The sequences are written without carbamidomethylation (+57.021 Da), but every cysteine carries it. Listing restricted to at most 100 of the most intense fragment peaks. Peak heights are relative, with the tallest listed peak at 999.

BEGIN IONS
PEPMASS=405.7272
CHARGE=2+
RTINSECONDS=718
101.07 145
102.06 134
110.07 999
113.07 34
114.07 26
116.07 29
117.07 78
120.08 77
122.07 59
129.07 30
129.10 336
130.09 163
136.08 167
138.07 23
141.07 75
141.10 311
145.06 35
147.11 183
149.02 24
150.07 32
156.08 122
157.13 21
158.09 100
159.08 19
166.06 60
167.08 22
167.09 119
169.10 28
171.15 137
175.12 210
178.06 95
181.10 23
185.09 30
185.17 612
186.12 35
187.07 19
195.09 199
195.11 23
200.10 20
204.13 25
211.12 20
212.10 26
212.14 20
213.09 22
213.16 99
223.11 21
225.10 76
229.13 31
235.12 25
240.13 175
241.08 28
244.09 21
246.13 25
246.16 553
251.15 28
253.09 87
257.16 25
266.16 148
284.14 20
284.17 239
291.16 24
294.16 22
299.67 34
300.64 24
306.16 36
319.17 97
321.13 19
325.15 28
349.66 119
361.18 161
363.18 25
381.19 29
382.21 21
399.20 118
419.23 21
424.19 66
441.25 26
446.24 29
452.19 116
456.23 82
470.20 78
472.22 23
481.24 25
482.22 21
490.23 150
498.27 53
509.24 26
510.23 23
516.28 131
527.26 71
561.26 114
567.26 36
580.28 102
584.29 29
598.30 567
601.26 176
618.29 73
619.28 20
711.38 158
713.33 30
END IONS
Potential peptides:
1. VIAQDHK, probability 99%
Chemical formula: C35H59N11O11
Calculated mass: 809.4396 Da
Source protein: Phosphoribosylamine--glycine ligase (purD, D4PBI2)
Residues: 208-214
Order not fixed by the main ion series: none
Identified fragments: 101.07 [imm. Q]; 110.07 [imm. H]; 129.10 [y1-H2O]; 130.09 [y1-NH3]; 147.11 [y1]; 185.17 [a2]; 213.16 [b2]; 266.16 [y2-H2O]; 284.17 [y2]; 399.20 [y3]; 452.19 [int. AQDH]; 509.24 [y4-H2O]; 510.23 [y4-NH3]; 527.26 [y4]; 580.28 [y5-H2O]; 598.30 [y5]; 711.38 [y6]

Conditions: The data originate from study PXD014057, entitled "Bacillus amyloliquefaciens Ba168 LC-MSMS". The biological material was derived from Bacillus amyloliquefaciens. The peptides result from digestion with trypsin. Source instrument: Q Exactive.